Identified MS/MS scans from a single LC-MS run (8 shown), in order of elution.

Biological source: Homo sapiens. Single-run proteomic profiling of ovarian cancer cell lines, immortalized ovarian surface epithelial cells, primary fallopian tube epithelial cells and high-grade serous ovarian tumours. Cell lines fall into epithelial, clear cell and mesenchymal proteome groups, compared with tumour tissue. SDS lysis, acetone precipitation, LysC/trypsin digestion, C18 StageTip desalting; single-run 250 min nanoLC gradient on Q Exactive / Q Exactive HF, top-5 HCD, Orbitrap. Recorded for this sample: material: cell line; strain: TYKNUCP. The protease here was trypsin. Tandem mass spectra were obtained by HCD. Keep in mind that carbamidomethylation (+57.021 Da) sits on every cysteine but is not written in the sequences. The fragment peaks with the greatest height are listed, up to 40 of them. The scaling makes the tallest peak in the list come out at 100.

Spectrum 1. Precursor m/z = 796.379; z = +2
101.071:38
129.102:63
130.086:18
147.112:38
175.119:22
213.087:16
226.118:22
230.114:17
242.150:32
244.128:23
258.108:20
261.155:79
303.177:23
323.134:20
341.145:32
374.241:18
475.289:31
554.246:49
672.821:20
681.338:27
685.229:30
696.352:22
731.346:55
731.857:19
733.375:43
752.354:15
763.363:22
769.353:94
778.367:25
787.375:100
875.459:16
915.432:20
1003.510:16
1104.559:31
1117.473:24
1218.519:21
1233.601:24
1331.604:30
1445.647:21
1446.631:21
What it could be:
1. ETQETQERDTLNK 0.99
Mods: none | Chemical formula: C63H106N20O28
Matched peaks:
y1 147.112
y2 261.155
y3 374.241
y4 475.289
y7 875.459
y8 1003.510
y9 1104.559
y10 1233.601
y11(2+) 681.338
y12(2+) 731.857
b9 1117.473
b10 1218.519
b11 1331.604
b12 1445.647
y1-H2O 129.102
y1-NH3 130.086
y2-NH3 244.128
y11-NH3(2+) 672.821
b2-H2O 213.087
b3-H2O 341.145
parent-H2O(2+) 787.375
TQ internal 230.114
QE internal 258.108
imm. Q 101.071

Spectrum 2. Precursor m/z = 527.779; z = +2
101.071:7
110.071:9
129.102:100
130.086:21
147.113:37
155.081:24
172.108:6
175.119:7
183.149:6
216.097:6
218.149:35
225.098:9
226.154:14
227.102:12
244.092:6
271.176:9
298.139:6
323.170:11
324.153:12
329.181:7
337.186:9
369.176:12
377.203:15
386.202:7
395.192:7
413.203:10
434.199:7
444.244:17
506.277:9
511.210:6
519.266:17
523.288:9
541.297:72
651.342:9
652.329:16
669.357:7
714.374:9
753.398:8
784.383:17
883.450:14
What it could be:
1. (+43.01)-KVDQPPEAK 0.99
Mods: carbamylation on the N-terminus | Chemical formula: C45H75N13O16
Matched peaks:
y1 147.113
y2 218.149
y4 444.244
y5 541.297
y6 669.357
y7 784.383
y8 883.450
b1 172.108
b2 271.176
b3 386.202
y1-H2O 129.102
y1-NH3 130.086
y3-H2O 329.181
y5-H2O 523.288
y6-H2O 651.342
y6-NH3 652.329
b3-NH3 369.176
parent-NH3(2+) 519.266
DQ-CO internal 216.097
PE internal 227.102
DQ internal 244.092
PEA internal 298.139
QPP internal 323.170
PPE internal 324.153
PPEA internal 395.192
imm. Q 101.071

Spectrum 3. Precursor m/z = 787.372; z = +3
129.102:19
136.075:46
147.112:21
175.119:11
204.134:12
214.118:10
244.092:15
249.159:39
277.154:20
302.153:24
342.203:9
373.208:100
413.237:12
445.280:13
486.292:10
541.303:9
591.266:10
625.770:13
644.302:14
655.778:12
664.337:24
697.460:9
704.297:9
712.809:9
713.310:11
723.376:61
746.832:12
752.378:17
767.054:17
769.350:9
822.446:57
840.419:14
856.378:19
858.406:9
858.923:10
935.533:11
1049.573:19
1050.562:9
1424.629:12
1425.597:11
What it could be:
1. YLTEHPDPNNENIVGYNNKK selected as M+1 0.85
Mods: none | Chemical formula: C103H155N29O35
Matched peaks:
y1 147.112
y6 723.376
y7 822.446
y8 935.533
y9 1049.573
y13(2+) 752.378
y15(2+) 858.406
b2 277.154
b5 644.302
b7 856.378
b10(2+) 591.266
b11(2+) 655.778
b12 1424.629
b12(2+) 712.809
b13(2+) 769.350
y1-H2O 129.102
b12-NH3(2+) 704.297
a2 249.159
NE internal 244.092
imm. Y 136.075
b12(2+) M+1 713.310

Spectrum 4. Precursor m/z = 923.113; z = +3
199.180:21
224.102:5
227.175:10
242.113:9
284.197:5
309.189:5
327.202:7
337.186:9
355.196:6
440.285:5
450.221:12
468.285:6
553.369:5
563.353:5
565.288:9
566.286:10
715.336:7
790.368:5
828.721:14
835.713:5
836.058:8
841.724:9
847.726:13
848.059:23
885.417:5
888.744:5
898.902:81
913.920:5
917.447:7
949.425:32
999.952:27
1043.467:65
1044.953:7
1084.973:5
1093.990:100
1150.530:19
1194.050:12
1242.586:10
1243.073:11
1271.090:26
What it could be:
1. LLGPSLTSTTPASSSSGSSSRGPSDTSSR 0.90
Mods: none | Chemical formula: C110H187N35O48
Matched peaks:
y19(2+) 898.902
y20(2+) 949.425
y21(2+) 999.952
y22(2+) 1043.467
y23(2+) 1093.990
y24(2+) 1150.530
y25(2+) 1194.050
y26(2+) 1242.586
y26(3+) 828.721
y27(2+) 1271.090
y27(3+) 847.726
y28(3+) 885.417
b2 227.175
b3 284.197
b5 468.285
b6-H2O 563.353
a2 199.180
a5 440.285
parent-NH3(3+) 917.447
GPS-H2O internal 224.102
GPS internal 242.113
LGPS internal 355.196
y27(3+) M+1 848.059

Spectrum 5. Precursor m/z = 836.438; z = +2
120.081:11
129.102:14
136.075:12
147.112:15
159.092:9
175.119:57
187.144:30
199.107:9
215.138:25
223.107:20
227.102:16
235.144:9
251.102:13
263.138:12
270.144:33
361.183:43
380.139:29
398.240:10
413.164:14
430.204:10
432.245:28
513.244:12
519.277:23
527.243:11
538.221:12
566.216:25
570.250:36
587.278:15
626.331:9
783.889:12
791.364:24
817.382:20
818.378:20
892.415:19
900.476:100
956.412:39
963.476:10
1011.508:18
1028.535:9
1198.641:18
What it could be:
1. TLAGMGLQPGNISPTSK 0.90
Mods: none | Chemical formula: C71H122N20O24S
Matched peaks:
y1 147.112
y4 432.245
y5 519.277
y9 900.476
y10 1028.535
y12 1198.641
b2 215.138
y1-H2O 129.102
y10-NH3 1011.508
b6-H2O 513.244
b7-H2O 626.331
a2 187.144

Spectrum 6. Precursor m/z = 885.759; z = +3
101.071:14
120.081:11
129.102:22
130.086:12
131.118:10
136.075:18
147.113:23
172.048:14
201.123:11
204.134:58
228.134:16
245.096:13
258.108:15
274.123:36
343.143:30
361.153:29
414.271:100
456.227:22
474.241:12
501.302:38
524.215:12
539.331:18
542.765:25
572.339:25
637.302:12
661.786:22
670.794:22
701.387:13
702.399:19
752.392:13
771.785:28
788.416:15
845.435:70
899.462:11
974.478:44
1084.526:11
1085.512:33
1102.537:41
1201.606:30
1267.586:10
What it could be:
1. ICSIYTQSGENSLVQEGSEASPIGK selected as M+1 0.90
Mods: only the fixed ones | Chemical formula: C111H180N30O43S
Matched peaks:
y1 147.113
y2 204.134
y4 414.271
y5 501.302
y6 572.339
y7 701.387
y8 788.416
y9 845.435
y10 974.478
y11 1102.537
y12 1201.606
b2 274.123
b3 361.153
b4 474.241
b5 637.302
y1-H2O 129.102
y1-NH3 130.086
y11-H2O 1084.526
y11-NH3 1085.512
y11-H2O(2+) 542.765
b3-H2O 343.143
b4-H2O 456.227
SI internal 201.123
VQ internal 228.134
QE internal 258.108
CSIY internal 524.215
imm. Q 101.071
imm. Y 136.075

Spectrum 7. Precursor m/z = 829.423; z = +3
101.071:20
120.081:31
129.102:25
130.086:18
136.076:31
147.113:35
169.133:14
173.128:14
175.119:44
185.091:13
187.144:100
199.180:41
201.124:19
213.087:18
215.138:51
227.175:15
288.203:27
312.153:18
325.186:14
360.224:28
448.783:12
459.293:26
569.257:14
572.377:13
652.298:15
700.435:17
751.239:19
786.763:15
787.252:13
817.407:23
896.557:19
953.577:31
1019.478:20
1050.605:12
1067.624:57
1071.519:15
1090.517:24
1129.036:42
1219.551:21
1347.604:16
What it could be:
1. TLSGSSSLEDQNTVNGPVQIVNVK 0.90
Mods: none | Chemical formula: C104H176N30O40
Matched peaks:
y1 147.113
y3 360.224
y4 459.293
y5 572.377
y6 700.435
y8 896.557
y8(2+) 448.783
y9 953.577
y10 1067.624
b2 215.138
b12 1219.551
y1-H2O 129.102
y1-NH3 130.086
a2 187.144
LS-CO internal 173.128
LS internal 201.124
PVQ internal 325.186
imm. Q 101.071

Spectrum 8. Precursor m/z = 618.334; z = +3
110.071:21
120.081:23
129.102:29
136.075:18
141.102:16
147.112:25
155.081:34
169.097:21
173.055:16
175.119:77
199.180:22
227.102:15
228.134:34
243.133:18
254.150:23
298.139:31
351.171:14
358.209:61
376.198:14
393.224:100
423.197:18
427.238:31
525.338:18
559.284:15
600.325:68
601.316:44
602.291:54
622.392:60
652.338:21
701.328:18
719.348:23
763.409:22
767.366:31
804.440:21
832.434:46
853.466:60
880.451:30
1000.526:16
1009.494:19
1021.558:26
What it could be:
1. RTM(+15.99)AGVSLPAPGVPAWAR 0.90
Mods: oxidation on M3 | Chemical formula: C82H133N25O22S
Matched peaks:
y1 175.119
y5 600.325
y8 853.466
y8(2+) 427.238
y10 1021.558
b7 719.348
b8 832.434
b10 1000.526
b7-H2O(2+) 351.171
a8 804.440
AGV internal 228.134
PGV internal 254.150